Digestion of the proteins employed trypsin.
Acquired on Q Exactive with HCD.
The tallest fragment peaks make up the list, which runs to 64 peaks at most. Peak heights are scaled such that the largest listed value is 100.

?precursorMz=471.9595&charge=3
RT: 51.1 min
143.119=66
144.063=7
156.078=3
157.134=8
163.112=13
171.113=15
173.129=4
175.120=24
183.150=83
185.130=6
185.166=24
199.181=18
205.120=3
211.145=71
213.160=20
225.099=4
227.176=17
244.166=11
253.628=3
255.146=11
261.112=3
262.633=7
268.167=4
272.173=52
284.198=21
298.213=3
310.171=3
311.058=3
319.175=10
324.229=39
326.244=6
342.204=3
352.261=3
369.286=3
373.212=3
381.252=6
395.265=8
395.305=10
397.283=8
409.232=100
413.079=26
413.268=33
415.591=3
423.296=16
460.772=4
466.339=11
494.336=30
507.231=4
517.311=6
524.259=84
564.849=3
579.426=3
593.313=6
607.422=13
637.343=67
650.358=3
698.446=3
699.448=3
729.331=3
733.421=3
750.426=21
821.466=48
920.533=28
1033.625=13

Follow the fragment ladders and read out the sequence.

Precursor m/z 471.9595 at 3+ works out to 1412.857 Da neutral mass.

Reading the y ions from the C-terminus, with water plus a proton (19.018) as the start:
y1 175.120: +156.102 = R
y2 272.173: +97.053 = P
y3 409.232: +137.059 = H
y4 524.259: +115.027 = D
y5 637.343: +113.084 = L/I
y6 750.426: +113.083 = L/I
y7 821.466: +71.040 = A
y8 920.533: +99.067 = V
y9 1033.625: +113.092 = L/I
Gap between the last y ion and the whole peptide (MH+): 380.24 = an open gap

The b ions, taken from the N-terminus, build up from a proton (1.007):
b2 171.113: +170.106 = maybe A + V, or G + L/I; order not shown
b3 268.167: +97.054 = P
b4 381.252: +113.085 = L/I
b5 494.336: +113.084 = L/I

The steps fix [gap 170.106]PLLVALLDHPR, where a mass stands for residues that they leave open. Leu and Ile weigh the same, so both are written L.

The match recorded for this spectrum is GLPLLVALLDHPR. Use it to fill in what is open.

170.106: GL, 170.106 by calculation
Whole peptide: calculated 1412.850 Da, measured 1412.857.

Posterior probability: 0.99
Interpreted peaks:
143.119	a2
157.134	AL-CO internal
171.113	b2
175.120	y1
183.150	LP-CO internal
185.130	AL internal
185.166	LV-CO internal
199.181	LL-CO internal
205.120	y3++
211.145	LP internal
213.160	LV internal
227.176	LL internal
253.628	y4-H2O++
255.146	y2-NH3
262.633	y4++
268.167	b3
272.173	y2
284.198	LVA internal
298.213	ALL internal
310.171	y5-H2O++
319.175	y5++
324.229	LPL internal
326.244	LLV internal
342.204	LLD internal
381.252	b4
397.283	LLVA internal
409.232	y3
423.296	PLLV internal
460.772	y8++
466.339	a5
494.336	b5
507.231	y4-NH3
517.311	y9++
524.259	y4
564.849	y10-H2O++
607.422	PLLVAL internal
637.343	y5
750.426	y6
821.466	y7
920.533	y8
1033.625	y9